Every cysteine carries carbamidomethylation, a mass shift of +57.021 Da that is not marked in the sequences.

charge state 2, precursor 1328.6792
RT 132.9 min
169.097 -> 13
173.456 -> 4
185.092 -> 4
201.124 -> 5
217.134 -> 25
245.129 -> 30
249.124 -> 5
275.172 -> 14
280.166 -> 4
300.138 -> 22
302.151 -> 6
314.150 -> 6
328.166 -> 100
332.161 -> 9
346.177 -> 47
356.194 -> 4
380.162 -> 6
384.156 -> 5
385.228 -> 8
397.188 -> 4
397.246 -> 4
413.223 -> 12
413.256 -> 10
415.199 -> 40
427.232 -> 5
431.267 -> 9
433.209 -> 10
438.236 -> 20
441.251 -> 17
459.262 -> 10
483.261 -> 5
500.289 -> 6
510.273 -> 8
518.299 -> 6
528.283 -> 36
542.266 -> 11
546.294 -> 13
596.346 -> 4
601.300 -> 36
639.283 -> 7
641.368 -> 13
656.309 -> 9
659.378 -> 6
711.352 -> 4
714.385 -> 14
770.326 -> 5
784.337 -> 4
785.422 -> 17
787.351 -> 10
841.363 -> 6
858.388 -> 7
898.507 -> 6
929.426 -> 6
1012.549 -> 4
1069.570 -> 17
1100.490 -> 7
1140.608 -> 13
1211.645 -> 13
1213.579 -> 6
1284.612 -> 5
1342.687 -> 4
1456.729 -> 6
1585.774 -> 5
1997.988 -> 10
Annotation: y(3) = 275.172, y(4) = 438.236, y(5) = 601.300, y(6) = 714.385, y(7) = 785.422, y(8) = 898.507, y(9) = 1012.549, y(10) = 1069.570, y(11) = 1140.608, y(12) = 1211.645, y(13) = 1342.687, y(14) = 1456.729, y(15) = 1585.774, y(19) = 1997.988, b(2) = 201.124, b(5) = 546.294, b(6) = 659.378, b(3)-H2O = 280.166, b(4)-H2O = 427.232, b(5)-H2O = 528.283, b(6)-H2O = 641.368, a(5) = 518.299, internal-PAM = 300.138, internal-SPF-H2O = 314.150, internal-PFT-H2O = 328.166, internal-SPF = 332.161, internal-PFT = 346.177, internal-AGNI = 356.194, internal-YYG = 384.156, internal-IPAM = 413.223, internal-SPFT = 433.209, internal-PFTI = 459.262, internal-PAMIE = 542.266, internal-PAMIEN = 656.309
Leading candidate: ISPFTIPAMIENMAAGNIAIYYGAK
Estimated confidence: secure
Also possible: none close
Error: -0.1 ppm
Cleavages seen: 16 of 24
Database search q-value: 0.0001
Protein's organism: Fusobacterium nucleatum
Precursor neutral mass: 2655.344 Da
Order not fixed by the main ion series: I1-S2, P3-T5, P7-I10, G23-K25

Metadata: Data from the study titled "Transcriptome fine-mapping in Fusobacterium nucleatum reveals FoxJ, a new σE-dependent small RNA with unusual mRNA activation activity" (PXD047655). The sample derives from Fusobacterium nucleatum subsp. nucleatum ATCC 23726. Sample conditions: strain: ATCC 23726; material: cells; genome: NZ_CP028109.1. Cleaved with trypsin. Spectra were recorded on Orbitrap Fusion using HCD fragmentation.